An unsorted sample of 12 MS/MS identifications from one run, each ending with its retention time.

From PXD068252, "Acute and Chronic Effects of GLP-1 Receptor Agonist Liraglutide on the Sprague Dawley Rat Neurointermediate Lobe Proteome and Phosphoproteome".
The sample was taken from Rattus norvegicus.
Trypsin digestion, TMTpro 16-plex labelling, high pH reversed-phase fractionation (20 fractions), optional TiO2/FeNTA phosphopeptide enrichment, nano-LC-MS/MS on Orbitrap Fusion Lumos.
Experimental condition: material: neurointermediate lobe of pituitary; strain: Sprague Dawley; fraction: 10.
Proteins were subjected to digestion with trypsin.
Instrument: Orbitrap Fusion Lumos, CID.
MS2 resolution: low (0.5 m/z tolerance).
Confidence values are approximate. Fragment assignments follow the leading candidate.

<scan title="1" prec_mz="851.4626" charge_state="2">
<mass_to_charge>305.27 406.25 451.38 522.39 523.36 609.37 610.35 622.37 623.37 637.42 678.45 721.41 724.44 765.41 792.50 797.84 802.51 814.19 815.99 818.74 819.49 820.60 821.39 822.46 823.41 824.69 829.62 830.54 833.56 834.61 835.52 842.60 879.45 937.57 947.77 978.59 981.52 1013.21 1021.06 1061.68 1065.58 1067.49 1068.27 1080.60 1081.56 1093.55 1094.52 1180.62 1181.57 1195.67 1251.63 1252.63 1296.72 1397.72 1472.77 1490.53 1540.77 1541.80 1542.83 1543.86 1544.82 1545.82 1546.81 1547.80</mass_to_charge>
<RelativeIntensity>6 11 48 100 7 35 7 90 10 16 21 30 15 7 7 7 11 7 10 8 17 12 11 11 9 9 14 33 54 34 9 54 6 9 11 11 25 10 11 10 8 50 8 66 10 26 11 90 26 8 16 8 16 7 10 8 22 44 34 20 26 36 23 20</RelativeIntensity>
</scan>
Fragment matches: 451.38 y1, 522.39 y2, 637.42 y3, 765.41 y4, 981.52 y6, 1080.60 y7, 1195.67 y8, 1296.72 y9, 406.25 b1, 622.37 b3, 721.41 b4, 937.57 b6, 1065.58 b7, 1180.62 b8, 1251.63 b9, 842.60 precursor-H2O++, 523.36 y2 13C, 623.37 b3 13C, 1081.56 y7 13C, 1181.57 b8 13C, 1252.63 b9 13C
Rank 1: (tmtpro)-TTDVESQDAK(tmtpro)
Confidence: very strong
Retention time: 40.8 min

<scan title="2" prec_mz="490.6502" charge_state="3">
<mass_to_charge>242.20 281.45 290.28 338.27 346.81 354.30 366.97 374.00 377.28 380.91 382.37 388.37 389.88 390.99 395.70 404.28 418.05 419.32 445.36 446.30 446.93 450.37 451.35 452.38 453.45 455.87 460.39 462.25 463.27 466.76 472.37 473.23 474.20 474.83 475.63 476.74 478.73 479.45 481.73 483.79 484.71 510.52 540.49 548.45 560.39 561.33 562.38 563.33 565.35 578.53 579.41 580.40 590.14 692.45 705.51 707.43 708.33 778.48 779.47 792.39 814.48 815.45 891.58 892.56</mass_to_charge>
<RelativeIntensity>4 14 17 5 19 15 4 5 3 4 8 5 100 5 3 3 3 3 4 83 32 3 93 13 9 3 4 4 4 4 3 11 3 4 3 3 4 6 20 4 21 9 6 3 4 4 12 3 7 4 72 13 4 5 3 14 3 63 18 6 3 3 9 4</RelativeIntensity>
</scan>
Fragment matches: 451.35 y1, 579.41 y2, 290.28 y2++, 692.45 y3, 346.81 y3++, 382.37 y4++, 455.87 y5++, 560.39 b3, 707.43 b4, 354.30 b4++, 778.48 b5, 389.88 b5++, 891.58 b6, 446.30 b6++, 510.52 b7++, 562.38 y2-NH3, 419.32 a2, 484.71 precursor-H2O+++, 452.38 y1 13C, 563.33 y2-NH3 13C, 580.40 y2 13C, 708.33 b4 13C, 779.47 b5 13C, 892.56 b6 13C
Rank 1: (tmtpro)-AALFALQK(tmtpro)
Confidence: very strong
Retention time: 91.1 min

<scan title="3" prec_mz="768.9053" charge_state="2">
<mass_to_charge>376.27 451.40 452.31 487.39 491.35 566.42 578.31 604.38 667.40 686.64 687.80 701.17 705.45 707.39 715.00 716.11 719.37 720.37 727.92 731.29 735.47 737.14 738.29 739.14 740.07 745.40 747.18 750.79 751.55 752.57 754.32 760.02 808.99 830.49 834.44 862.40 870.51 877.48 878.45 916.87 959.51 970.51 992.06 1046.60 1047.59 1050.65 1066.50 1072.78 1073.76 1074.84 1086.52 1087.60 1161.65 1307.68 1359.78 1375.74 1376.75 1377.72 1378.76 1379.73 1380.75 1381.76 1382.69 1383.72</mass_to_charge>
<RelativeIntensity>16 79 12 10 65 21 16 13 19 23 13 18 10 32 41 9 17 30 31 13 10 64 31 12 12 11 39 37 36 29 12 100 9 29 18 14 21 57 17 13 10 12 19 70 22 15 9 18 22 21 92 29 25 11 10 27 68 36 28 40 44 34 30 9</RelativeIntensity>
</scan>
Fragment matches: 451.40 y1, 566.42 y2, 667.40 y3, 830.49 y4, 959.51 y5, 1046.60 y6, 1161.65 y7, 376.27 b1, 491.35 b2, 578.31 b3, 707.39 b4, 870.51 b5, 1086.52 b7, 760.02 precursor-H2O++, 452.31 y1 13C, 1047.59 y6 13C, 1087.60 b7 13C
Rank 1: (tmtpro)-ADSEYTDK(tmtpro)
Confidence: very strong
Retention time: 44.6 min

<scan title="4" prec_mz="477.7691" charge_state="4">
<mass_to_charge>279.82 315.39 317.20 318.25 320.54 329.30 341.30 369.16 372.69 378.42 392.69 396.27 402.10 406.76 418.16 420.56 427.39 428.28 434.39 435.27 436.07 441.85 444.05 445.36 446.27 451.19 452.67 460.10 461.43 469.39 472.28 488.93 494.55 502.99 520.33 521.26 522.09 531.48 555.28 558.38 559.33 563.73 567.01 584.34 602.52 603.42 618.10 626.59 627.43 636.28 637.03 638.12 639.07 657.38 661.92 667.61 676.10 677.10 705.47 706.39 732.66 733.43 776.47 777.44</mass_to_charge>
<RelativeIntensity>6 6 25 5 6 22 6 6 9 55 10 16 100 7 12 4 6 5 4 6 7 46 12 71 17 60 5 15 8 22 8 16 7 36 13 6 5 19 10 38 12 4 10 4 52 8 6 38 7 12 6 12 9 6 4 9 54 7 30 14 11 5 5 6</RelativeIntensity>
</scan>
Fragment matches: 317.20 y3, 445.36 y4, 558.38 y5, 705.47 y6, 776.47 y7, 626.59 y11++, 418.16 y11+++, 520.33 b2, 657.38 b3, 329.30 b3++, 502.99 b6++, 567.01 b7++, 602.52 b8++, 402.10 b8+++, 676.10 b9++, 451.19 b9+++, 732.66 b10++, 488.93 b10+++, 555.28 b12+++, 446.27 y4 13C, 559.33 y5 13C, 706.39 y6 13C
Rank 1: (tmtpro)-TNHPLHQAFLQAAR
Confidence: very strong
Retention time: 38.7 min

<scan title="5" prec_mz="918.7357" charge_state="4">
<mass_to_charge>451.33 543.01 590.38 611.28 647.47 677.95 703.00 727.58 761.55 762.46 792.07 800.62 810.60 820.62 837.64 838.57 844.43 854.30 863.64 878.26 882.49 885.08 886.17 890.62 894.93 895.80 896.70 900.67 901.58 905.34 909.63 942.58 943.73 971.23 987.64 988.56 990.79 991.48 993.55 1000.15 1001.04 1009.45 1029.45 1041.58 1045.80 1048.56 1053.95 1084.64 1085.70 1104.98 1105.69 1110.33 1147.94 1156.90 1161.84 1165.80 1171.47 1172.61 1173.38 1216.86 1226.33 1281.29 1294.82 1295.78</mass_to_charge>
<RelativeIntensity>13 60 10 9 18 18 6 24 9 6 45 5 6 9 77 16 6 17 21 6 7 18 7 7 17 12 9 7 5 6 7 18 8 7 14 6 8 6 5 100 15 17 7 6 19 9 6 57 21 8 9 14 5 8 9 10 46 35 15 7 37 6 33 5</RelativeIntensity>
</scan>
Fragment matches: 451.33 y1, 647.47 y3, 761.55 y4, 890.62 y5, 987.64 y6, 1084.64 y7, 543.01 y7++, 611.28 y8++, 837.64 y12++, 894.93 y13++, 1045.80 y16++, 1110.33 y17++, 677.95 b6++, 727.58 b7++, 792.07 b8++, 885.08 b10++, 942.58 b11++, 1000.15 b12++, 1048.56 b13++, 1104.98 b14++, 1161.84 b15++, 1226.33 b16++, 1294.82 b17++, 863.64 b17+++, 1009.45 b21+++, 810.60 a2, 820.62 b9++ or b2-H2O, 988.56 y6 13C, 1085.70 y7 13C
Rank 1: (tmtpro)-K(tmtpro)TEEEEVEGEDDPILEHPPENPVK(tmtpro)
Confidence: very strong
Retention time: 81.2 min

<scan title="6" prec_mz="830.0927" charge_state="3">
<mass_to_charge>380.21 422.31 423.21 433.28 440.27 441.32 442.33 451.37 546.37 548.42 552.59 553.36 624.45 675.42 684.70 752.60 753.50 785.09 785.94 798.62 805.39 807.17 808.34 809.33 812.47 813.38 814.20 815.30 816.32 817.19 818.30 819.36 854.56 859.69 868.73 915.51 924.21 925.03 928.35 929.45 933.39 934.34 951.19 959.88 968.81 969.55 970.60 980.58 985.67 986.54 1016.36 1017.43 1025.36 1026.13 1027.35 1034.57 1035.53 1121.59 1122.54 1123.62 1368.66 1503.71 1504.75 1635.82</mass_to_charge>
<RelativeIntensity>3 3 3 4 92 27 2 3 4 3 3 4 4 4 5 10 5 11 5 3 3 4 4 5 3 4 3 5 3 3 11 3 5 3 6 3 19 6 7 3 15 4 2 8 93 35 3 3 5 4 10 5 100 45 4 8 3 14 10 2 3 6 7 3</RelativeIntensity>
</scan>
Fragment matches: 440.27 y4, 553.36 y5, 624.45 y6, 854.56 y8, 985.67 y9, 433.28 b1, 546.37 b2, 675.42 b3, 1034.57 b6, 1121.59 b7, 1503.71 b11, 752.60 b11++, 818.30 b12++, 968.81 b15++, 1025.36 b16++, 422.31 y4-H2O, 915.51 b5-H2O, 924.21 b14-H2O++, 933.39 b5 or b14++, 1016.36 b16-H2O++ or b6-H2O, 441.32 y4 13C, 986.54 y9 13C, 1035.53 b6 13C, 1122.54 b7 13C, 1504.75 b11 13C
Rank 1: (tmtpro)-QLEEETSPDGIMTEALPPAR
Confidence: very strong
Retention time: 94.7 min

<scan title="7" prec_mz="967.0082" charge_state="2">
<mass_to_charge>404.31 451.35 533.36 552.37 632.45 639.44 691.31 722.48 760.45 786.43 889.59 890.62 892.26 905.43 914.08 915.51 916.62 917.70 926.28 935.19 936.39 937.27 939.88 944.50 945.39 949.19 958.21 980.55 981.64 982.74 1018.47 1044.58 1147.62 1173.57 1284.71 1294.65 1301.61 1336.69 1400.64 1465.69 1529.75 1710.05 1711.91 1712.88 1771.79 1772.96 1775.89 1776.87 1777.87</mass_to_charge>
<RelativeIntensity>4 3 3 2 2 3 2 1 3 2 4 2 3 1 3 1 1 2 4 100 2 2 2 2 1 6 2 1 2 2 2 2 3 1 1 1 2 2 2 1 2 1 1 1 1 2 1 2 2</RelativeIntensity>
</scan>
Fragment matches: 451.35 y1, 552.37 y2, 639.44 y3, 786.43 y4, 1529.75 y10, 404.31 b1, 533.36 b2, 632.45 b3, 760.45 b4, 889.59 b5, 1147.62 b7, 1294.65 b8, 958.21 precursor-H2O++, 890.62 b5 13C
Rank 1: (tmtpro)-VEVQEEEM(ox)STK(tmtpro)
Confidence: very strong
Retention time: 55.1 min

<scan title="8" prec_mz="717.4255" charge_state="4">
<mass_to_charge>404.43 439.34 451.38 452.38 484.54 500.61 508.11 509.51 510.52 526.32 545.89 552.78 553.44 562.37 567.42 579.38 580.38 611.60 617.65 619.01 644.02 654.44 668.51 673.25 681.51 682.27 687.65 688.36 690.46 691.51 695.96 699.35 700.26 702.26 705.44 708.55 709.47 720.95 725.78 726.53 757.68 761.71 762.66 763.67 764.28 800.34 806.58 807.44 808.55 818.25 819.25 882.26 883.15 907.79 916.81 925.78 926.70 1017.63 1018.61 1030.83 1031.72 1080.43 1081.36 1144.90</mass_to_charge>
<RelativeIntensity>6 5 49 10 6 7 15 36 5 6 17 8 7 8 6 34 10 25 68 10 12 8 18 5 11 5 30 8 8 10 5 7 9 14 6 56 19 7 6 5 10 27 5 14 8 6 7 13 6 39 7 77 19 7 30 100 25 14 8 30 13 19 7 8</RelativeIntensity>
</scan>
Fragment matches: 451.38 y1, 579.38 y2, 708.55 y3, 807.44 y4, 404.43 y4++, 1017.63 y6, 509.51 y6++, 619.01 b6++, 668.51 b7++, 761.71 b9++, 818.25 b10++, 882.26 b11++, 925.78 b12++, 1030.83 b14++, 1080.43 b15++, 1144.90 b16++, 690.46 y3-H2O, 916.81 b12-H2O++, 452.38 y1 13C, 580.38 y2 13C, 709.47 y3 13C, 808.55 y4 13C, 1018.61 y6 13C
Rank 1: (tmtpro)-DGLK(tmtpro)DVVDALQSPLVEQK(tmtpro)
Confidence: very strong
Retention time: 110.7 min

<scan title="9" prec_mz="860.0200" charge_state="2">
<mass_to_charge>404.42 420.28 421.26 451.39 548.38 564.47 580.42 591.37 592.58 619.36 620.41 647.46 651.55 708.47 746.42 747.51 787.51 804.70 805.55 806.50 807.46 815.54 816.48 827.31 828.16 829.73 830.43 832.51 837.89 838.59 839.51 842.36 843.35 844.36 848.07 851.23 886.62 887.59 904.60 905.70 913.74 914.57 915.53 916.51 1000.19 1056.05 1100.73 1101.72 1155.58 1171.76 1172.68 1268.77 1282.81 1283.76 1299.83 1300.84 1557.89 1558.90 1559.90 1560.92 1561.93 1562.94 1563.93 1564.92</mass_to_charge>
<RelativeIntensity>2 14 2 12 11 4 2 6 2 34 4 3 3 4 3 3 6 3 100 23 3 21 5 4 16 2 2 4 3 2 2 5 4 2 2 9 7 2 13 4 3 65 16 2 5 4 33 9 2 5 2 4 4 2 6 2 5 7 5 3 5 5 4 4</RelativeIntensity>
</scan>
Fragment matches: 451.39 y1, 564.47 y2, 651.55 y3, 708.47 y4, 805.55 y5, 904.60 y6, 1100.73 y8, 1171.76 y9, 1299.83 y10, 420.28 b1, 548.38 b2, 619.36 b3, 815.54 b5, 914.57 b6, 1155.58 b9, 1268.77 b10, 1282.81 y10-NH3, 591.37 a3, 851.23 precursor-H2O++, 421.26 b1 13C, 620.41 b3 13C, 806.50 y5 13C, 816.48 b5 13C, 905.70 y6 13C, 915.53 b6 13C, 1101.72 y8 13C, 1172.68 y9 13C, 1283.76 y10-NH3 13C, 1300.84 y10 13C
Rank 1: (tmtpro)-DQAPVVPGSLK(tmtpro)
Confidence: very strong
Retention time: 75.7 min

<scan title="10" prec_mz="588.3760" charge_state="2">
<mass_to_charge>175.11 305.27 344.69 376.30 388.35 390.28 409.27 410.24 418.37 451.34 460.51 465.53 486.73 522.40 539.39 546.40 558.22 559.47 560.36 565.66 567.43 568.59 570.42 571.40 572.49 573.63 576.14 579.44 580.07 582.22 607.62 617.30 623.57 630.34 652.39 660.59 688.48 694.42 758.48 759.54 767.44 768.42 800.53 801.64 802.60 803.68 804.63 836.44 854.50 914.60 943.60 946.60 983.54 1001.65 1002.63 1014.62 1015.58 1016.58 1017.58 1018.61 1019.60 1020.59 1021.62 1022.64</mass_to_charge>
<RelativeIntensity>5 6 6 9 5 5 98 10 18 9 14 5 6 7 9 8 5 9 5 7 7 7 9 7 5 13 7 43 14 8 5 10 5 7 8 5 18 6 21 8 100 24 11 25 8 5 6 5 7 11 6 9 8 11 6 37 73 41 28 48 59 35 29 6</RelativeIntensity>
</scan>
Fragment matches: 175.11 y1, 559.47 y5, 630.34 y6, 758.48 y7, 418.37 b1, 546.40 b2, 617.30 b3, 688.48 b4, 801.64 b5, 914.60 b6, 1001.65 b7, 983.54 b7-H2O, 390.28 a1, 579.44 precursor-H2O++, 759.54 y7 13C, 802.60 b5 13C, 1002.63 b7 13C
Rank 1: (tmtpro)-LQAALISR
Confidence: very strong
Retention time: 70.3 min

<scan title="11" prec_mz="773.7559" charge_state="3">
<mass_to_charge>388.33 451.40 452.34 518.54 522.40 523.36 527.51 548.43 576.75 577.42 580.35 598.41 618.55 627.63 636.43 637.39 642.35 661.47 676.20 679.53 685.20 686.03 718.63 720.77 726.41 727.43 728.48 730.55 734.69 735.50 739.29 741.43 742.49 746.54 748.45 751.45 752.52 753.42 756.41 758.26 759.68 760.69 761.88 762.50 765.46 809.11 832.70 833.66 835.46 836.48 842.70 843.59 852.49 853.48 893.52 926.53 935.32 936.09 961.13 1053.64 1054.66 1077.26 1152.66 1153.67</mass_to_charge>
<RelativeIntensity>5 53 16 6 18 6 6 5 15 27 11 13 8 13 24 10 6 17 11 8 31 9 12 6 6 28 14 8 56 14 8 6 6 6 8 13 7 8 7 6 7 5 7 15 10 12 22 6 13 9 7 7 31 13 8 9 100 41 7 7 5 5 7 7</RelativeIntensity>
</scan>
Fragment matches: 451.40 y1, 522.40 y2, 636.43 y3, 765.46 y4, 852.49 y5, 580.35 b2, 727.43 b3, 1053.64 b6, 1152.66 b7, 576.75 b7++, 627.63 b8++, 685.20 b9++, 734.69 b10++, 842.70 b12++, 935.32 b14++, 835.46 y5-NH3, 523.36 y2 13C, 637.39 y3 13C, 728.48 b3 13C, 836.48 y5-NH3 13C, 853.48 y5 13C, 1054.66 b6 13C
Rank 1: (tmtpro)-FQFPTQVTDVSENAK(tmtpro)
Confidence: very strong
Retention time: 97.1 min

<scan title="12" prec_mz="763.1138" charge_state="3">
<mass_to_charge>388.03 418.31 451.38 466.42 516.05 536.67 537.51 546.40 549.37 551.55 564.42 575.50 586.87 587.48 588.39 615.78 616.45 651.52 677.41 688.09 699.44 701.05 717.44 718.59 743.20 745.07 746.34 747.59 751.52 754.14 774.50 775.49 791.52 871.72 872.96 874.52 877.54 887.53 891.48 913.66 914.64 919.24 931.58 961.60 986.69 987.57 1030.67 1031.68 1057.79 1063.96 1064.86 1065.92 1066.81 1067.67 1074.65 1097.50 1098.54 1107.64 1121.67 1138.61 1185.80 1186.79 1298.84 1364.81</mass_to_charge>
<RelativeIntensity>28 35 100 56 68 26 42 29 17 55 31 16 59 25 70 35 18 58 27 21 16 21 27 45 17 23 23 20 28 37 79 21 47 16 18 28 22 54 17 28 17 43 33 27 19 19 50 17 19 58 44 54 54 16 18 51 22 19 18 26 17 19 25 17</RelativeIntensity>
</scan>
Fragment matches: 451.38 y1, 588.39 y2, 717.44 y3, 774.50 y4, 388.03 y4++, 887.53 y5, 986.69 y6, 1057.79 y7, 1186.79 y8, 871.72 y14++, 418.31 b1, 546.40 b2, 874.52 b5, 931.58 b6, 1030.67 b7, 551.55 b8++, 615.78 b9++, 651.52 b10++, 701.05 b11++, 919.24 b15++, 699.44 y3-H2O, 913.66 b6-H2O, 775.49 y4 13C, 914.64 b6-H2O 13C, 1031.68 b7 13C
Rank 1: (tmtpro)-LQSQLGVAEAVLGEHK(tmtpro)
Confidence: very strong
Retention time: 98.2 min